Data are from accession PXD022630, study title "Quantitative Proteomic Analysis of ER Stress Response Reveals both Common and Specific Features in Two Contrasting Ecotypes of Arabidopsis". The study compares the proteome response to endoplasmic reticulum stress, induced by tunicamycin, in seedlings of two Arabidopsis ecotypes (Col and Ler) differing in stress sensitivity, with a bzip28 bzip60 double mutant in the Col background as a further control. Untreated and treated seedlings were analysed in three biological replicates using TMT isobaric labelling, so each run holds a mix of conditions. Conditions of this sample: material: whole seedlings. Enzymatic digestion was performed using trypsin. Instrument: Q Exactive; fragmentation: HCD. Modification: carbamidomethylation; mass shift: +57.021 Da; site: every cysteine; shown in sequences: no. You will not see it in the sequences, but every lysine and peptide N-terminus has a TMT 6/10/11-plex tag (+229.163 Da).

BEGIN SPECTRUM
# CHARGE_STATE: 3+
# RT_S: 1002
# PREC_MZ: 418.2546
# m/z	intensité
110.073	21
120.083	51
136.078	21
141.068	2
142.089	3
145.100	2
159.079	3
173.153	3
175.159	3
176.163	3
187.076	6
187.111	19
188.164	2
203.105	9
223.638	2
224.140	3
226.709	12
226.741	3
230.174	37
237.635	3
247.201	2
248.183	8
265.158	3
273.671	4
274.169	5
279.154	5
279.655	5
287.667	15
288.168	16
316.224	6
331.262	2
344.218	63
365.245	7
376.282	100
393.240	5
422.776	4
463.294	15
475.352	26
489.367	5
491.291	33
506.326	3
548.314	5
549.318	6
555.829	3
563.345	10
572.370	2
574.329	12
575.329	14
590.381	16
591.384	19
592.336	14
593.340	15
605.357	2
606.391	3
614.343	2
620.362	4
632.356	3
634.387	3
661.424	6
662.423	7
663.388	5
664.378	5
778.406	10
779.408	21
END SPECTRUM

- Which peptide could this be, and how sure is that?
  NFTADVK
Confidence: confident, 99%

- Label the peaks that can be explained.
  y1 376.282 | b1 344.218 | immonium F 120.083 | tag ion 230.174 | b2 491.291 | y2 475.352 | y3 590.381 | a2 463.294 | b3 592.336 | b3-H2O 574.329 | b5 778.406 | a1 316.224 | y4 661.424 | int(AD) 187.076 | int(AD-CO) 159.079 | y3-H2O 572.370

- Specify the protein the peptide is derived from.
  Mitochondrial outer membrane protein porin 3 (VDAC3, Q9SMX3), residues 64 to 70; it is shared, with other genes numbering 3.

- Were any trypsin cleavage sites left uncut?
  Missed cleavages: none.

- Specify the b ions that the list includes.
  b1, b2, b3 and b5.